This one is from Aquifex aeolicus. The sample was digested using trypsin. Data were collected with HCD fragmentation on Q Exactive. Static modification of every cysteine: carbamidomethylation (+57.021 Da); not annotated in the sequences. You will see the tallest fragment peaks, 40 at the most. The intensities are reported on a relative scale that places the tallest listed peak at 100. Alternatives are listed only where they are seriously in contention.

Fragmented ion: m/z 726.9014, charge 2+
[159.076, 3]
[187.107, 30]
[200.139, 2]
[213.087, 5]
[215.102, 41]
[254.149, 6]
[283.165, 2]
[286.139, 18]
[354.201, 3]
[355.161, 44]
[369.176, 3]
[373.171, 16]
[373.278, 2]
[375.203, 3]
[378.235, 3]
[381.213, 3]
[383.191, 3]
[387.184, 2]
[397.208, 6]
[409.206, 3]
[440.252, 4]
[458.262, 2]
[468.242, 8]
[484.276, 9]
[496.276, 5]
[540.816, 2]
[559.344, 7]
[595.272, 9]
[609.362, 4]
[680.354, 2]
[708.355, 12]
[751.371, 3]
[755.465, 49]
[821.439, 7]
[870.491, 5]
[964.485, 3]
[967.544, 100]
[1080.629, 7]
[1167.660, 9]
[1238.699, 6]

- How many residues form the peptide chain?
  The peptide is 14 residues long.

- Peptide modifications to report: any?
  Negative.

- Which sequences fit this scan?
  DVASLPDPVGEIIK, 99%

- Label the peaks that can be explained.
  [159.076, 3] [internal AS]
[187.107, 30] [a2+]
[200.139, 2] [n/a]
[213.087, 5] [internal PD]
[215.102, 41] [b2+]
[254.149, 6] [internal PVG]
[283.165, 2] [n/a]
[286.139, 18] [b3+]
[354.201, 3] [n/a]
[355.161, 44] [b4-H2O+]
[369.176, 3] [internal DPVG]
[373.171, 16] [b4+]
[373.278, 2] [y3+]
[375.203, 3] [n/a]
[378.235, 3] [y7++]
[381.213, 3] [n/a]
[383.191, 3] [internal PVGE]
[387.184, 2] [n/a]
[397.208, 6] [n/a]
[409.206, 3] [internal PDPV]
[440.252, 4] [n/a]
[458.262, 2] [n/a]
[468.242, 8] [b5-H2O+]
[484.276, 9] [y9++]
[496.276, 5] [internal PVGEI]
[540.816, 2] [y10++]
[559.344, 7] [y5+]
[595.272, 9] [internal PDPVGE]
[609.362, 4] [internal PVGEII]
[680.354, 2] [n/a]
[708.355, 12] [n/a]
[751.371, 3] [n/a]
[755.465, 49] [y7+]
[821.439, 7] [n/a]
[870.491, 5] [y8+]
[964.485, 3] [n/a]
[967.544, 100] [y9+]
[1080.629, 7] [y10+]
[1167.660, 9] [y11+]
[1238.699, 6] [y12+]

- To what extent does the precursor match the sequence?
  m/z calculated: 726.9009. Resulting error: +0.7 ppm.